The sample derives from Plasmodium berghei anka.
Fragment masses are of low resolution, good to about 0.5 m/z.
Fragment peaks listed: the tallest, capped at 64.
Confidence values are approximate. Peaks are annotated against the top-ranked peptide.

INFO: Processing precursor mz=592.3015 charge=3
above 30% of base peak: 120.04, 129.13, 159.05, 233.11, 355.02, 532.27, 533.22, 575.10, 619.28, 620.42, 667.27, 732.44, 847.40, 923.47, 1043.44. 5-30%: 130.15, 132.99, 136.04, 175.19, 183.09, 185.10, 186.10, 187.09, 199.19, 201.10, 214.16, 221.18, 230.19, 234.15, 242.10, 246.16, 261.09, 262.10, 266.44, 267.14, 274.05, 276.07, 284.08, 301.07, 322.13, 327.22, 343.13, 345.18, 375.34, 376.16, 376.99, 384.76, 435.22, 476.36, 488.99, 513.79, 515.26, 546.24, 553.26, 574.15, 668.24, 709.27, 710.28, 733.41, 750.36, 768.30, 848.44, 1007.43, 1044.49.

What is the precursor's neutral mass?
Result 1773.883 Da; calc: (m/z − 1.00728) × 3.

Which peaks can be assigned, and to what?
- 120.04: imm. F
- 159.05: a2
- 175.19: y1
- 322.13: y2
- 343.13: b3
- 384.76: b7^2
- 435.22: y3
- 515.26: y4-NH3
- 532.27: y4
- 533.22: y4 13C
- 553.26: b5
- 619.28: y5
- 620.42: y5 13C
- 667.27: b6
- 732.44: y6
- 733.41: y6 13C
- 750.36: b7-H2O
- 768.30: b7
- 847.40: y7
- 848.44: y7 13C
- 1007.43: y8
- 1043.44: b9
- 1044.49: b9 13C

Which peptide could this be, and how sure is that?
1. ADRPLNTC[+57.0215]DISPLFR [0.99]